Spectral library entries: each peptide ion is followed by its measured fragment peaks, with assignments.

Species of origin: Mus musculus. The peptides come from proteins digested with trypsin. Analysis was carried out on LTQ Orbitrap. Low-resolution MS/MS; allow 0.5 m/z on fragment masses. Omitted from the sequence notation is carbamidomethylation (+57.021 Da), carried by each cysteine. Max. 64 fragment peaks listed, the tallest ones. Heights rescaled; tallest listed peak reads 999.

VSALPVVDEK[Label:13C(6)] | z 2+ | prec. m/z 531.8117
187.15 33 b2
240.10 94 b3-H2O
258.18 44 b3
264.02 30
279.30 16
282.25 49 y2
326.38 23
343.29 134 a4
346.61 30
353.14 22 b4-H2O
371.19 171 b4
375.33 16
397.35 51 y3
398.24 25
444.01 17
449.94 18
457.86 17
459.61 21
465.41 30
476.24 17
482.25 37 y9(2+)
486.18 33
488.08 19
494.87 29
495.56 70
496.37 18
507.23 30
513.52 32
514.17 35
515.40 20
516.02 17
516.97 18
519.37 45
520.06 121
522.51 358 precursor-H2O(2+)
523.35 87
567.29 18
589.83 144
597.33 26
641.15 21
646.51 23
659.44 20
666.60 51 b7
674.34 85 y6-H2O
683.05 20
688.03 38
689.95 19
691.66 135
692.28 999 y6
693.31 40 y6+i
696.96 17
781.21 71
786.89 25
787.90 16
801.36 17
802.27 24
804.52 19
805.47 82 y7
815.24 31
816.22 21
817.24 25
859.37 24
876.38 314 y8
963.26 55
How sure: 0.99

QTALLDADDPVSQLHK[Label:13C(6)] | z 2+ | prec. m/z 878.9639
368.97 50
396.47 72
397.29 86
509.29 51 b5-H2O
510.21 218 b5-NH3
511.21 85 b5-NH3+i
528.28 47
530.33 48
616.17 58 y11(2+)
618.24 133 y5
624.24 120 b6-H2O
625.21 193 b6-NH3
672.41 97 y12(2+)
695.30 56 b7-H2O
696.18 125 b7-NH3
697.26 71 b7-NH3+i
713.30 46 b7
754.97 51
764.53 111 y14(2+)
803.07 89
810.29 69 b8-H2O
811.39 62
814.27 978 y7
815.17 232 y7+i
828.53 70
834.73 46
836.51 137
842.87 57
843.66 118
848.89 65
852.42 88
860.74 172
861.42 999
862.41 117
864.73 982
865.46 368
866.94 230
869.74 334 precursor-H2O(2+)
870.39 666
871.20 53
925.37 147
926.26 98
929.32 479 y8
930.45 130 y8+i
943.23 118 b9
944.28 68 b9+i
1037.26 59
1044.38 274 y9
1045.15 90
1090.33 59
1098.28 70
1099.16 148
1114.79 52
1115.45 371 y10
1116.46 177 y10+i
1146.46 49
1202.19 46
1230.44 400 y11
1231.48 98 y11+i
1343.27 132
1450.52 70 b14-NH3
1451.55 86
1587.39 94
1588.17 73
How sure: 0.99

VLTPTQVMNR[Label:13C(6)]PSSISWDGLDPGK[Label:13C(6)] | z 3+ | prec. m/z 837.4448
307.26 114 y3
314.37 36 b3
318.02 37
520.29 313
521.47 38
560.99 61
592.33 72 y6
611.14 111
703.43 51
733.15 253 y20(3+)
755.03 47 y14-H2O(2+)
756.99 84 b14-H2O(2+)
760.95 932 y21-H2O(3+)
765.77 66
766.94 651 y21(3+)
779.20 46
789.34 40
793.44 78
794.25 50
798.54 84 y22-H2O(3+)
801.02 72
802.51 48
803.46 212
806.86 57
809.36 40 b15(2+)
814.69 54
815.91 140
819.37 279
820.41 158
821.28 55
825.58 193
828.44 134
829.11 130
886.38 88 y16(2+)
893.48 45 y8
935.82 47
946.55 54
951.31 55
980.53 68 y9
987.83 88
988.97 39
996.51 70
1036.69 56
1037.44 43
1044.90 43 b19(2+)
1048.49 38
1049.64 53
1050.97 129 y19(2+)
1085.22 53
1091.06 45
1093.67 313 y10
1094.64 89 y10+i
1097.17 44
1099.33 999 y20(2+)
1100.05 115
1102.58 115 b20(2+)
1103.31 97
1120.48 96
1134.48 254
1135.59 65
1149.74 590 y21(2+)
1150.58 126
1892.74 46
1991.88 47
How sure: 0.99